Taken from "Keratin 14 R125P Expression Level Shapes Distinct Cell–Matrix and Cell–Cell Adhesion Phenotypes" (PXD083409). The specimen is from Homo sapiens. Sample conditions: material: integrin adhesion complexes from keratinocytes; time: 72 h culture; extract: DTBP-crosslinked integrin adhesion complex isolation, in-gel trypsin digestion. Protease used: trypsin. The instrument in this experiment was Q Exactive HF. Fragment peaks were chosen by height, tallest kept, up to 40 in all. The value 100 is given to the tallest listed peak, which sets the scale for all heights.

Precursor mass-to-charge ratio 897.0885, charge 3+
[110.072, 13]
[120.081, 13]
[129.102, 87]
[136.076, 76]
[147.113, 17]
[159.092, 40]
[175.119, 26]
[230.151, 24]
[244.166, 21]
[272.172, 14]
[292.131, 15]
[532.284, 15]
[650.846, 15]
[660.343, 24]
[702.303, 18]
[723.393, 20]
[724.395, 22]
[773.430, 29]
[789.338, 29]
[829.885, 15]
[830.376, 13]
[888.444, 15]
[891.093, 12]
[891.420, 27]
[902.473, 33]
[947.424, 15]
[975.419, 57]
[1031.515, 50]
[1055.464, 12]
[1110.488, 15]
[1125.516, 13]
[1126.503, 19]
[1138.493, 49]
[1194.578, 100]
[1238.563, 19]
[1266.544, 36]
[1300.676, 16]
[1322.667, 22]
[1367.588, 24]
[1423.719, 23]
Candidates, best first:
  S[Formyl]RTEAESWYQTKYEELQQTAGR | 45%
  SRT[Formyl]EAESWYQTKYEELQQTAGR | 20%
  [Formyl]-SRTEAESWYQTKYEELQQTAGR | 10%
  anything else | 25%
Positional isomers that this scan does not fully resolve.
Neutral mass: 2688.244 Da
Peaks accounted for (first sequence):
175.119 → y1
532.284 → y5
660.343 → y6
773.430 → y7
902.473 → y8
1031.515 → y9
1194.578 → y10
1322.667 → y11
1423.719 → y12
702.303 → b6
789.338 → b7
975.419 → b8
1138.493 → b9
1266.544 → b10
1367.588 → b11
829.885 → b13++
947.424 → a8
1110.488 → a9
891.093 → prec-H2O+++
891.420 → prec-NH3+++
230.151 → internal-TK
292.131 → internal-YQ
136.076 → Y immonium
159.092 → W immonium